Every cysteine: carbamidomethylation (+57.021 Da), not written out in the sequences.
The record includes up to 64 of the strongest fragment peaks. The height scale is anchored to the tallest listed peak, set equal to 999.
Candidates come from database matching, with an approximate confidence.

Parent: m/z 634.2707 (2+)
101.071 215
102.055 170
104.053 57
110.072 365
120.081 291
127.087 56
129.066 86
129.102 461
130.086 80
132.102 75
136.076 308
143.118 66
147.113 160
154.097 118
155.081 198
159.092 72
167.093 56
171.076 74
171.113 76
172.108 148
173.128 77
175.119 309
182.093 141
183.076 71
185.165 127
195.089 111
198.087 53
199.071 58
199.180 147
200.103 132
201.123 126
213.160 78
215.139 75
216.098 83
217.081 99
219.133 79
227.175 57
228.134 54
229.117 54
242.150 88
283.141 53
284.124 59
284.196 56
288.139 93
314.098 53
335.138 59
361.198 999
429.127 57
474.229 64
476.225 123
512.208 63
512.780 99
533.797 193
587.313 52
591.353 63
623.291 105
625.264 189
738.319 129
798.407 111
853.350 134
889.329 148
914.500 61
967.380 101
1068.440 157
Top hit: QATNDDFDWR (prob. 99%)
Modified residues: none
Elemental formula: C54H74N16O20
Calculated monoisotopic mass: 1266.5265 Da
Precursor mass error: +0.3 ppm
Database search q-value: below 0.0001
From protein: Uncharacterized protein (NEMVEDRAFT_v1g198667, A7RL30)
Location: 3001-3010
Residues whose order the peaks leave open: Q1-A2
What each peak is:
101.071 215 a1
102.055 170 unknown
104.053 57 unknown
110.072 365 unknown
120.081 291 immonium F
127.087 56 unknown
129.066 86 unknown
129.102 461 unknown
130.086 80 unknown
132.102 75 unknown
136.076 308 unknown
143.118 66 unknown
147.113 160 unknown
154.097 118 unknown
155.081 198 unknown
159.092 72 immonium W
167.093 56 unknown
171.076 74 unknown
171.113 76 unknown
172.108 148 a2
173.128 77 unknown
175.119 309 y1
182.093 141 b2-H2O
183.076 71 b2-NH3
185.165 127 unknown
195.089 111 unknown
198.087 53 internal TN-H2O
199.071 58 unknown
199.180 147 unknown
200.103 132 b2
201.123 126 unknown
213.160 78 unknown
215.139 75 unknown
216.098 83 internal TN
217.081 99 unknown
219.133 79 unknown
227.175 57 unknown
228.134 54 unknown
229.117 54 unknown
242.150 88 unknown
283.141 53 b3-H2O
284.124 59 b3-NH3
284.196 56 unknown
288.139 93 unknown
314.098 53 unknown
335.138 59 unknown
361.198 999 y2
429.127 57 unknown
474.229 64 unknown
476.225 123 y3
512.208 63 b5-H2O
512.780 99 unknown
533.797 193 unknown
587.313 52 unknown
591.353 63 unknown
623.291 105 y4
625.264 189 p-H2O(2+)
738.319 129 y5
798.407 111 unknown
853.350 134 y6
889.329 148 b8-H2O
914.500 61 unknown
967.380 101 y7
1068.440 157 y8

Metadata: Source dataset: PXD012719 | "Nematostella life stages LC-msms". Organism(s): Nematostella vectensis. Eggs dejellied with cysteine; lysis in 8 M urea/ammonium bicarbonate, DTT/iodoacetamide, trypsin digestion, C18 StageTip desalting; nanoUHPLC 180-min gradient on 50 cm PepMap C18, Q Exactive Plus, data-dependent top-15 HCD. Enzymatic digestion was performed using trypsin. The spectra were recorded with HCD fragmentation.